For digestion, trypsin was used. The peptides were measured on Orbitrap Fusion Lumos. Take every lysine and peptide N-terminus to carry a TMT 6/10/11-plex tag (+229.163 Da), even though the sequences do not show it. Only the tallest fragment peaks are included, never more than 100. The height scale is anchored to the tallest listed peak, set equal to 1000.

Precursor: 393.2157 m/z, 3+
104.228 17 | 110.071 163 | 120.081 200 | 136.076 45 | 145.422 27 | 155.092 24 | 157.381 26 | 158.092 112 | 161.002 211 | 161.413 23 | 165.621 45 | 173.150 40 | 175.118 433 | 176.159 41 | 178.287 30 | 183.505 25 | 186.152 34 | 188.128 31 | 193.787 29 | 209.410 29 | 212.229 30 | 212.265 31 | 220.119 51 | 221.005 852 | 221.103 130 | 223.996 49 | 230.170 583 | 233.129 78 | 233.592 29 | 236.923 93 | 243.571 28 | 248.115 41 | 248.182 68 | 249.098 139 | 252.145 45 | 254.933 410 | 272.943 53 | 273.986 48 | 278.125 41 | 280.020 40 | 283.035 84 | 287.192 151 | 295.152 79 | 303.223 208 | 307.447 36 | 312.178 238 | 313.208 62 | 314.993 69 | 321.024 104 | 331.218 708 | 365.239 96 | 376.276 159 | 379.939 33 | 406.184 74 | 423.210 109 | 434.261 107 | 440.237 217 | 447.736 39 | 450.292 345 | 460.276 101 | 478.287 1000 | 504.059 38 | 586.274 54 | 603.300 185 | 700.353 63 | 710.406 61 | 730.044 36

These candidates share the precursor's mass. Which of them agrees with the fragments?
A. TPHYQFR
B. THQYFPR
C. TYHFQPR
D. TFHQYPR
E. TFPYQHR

The answer is E. Tally of matched b and y ions: 2 for A, 2 for B, 2 for C, 4 for D and 7 for E.

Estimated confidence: firm, 99%
Fragment annotation: 110.071 -> immonium H, 120.081 -> immonium F, 136.076 -> immonium Y, 158.092 -> y1-NH3, 175.118 -> y1, 230.170 -> whole tag, 295.152 -> y2-NH3, 303.223 -> a1, 312.178 -> y2, 331.218 -> b1, 423.210 -> y3-NH3, 440.237 -> y3, 450.292 -> a2, 460.276 -> b2-H2O, 478.287 -> b2, 586.274 -> y4-NH3, 603.300 -> y4, 700.353 -> y5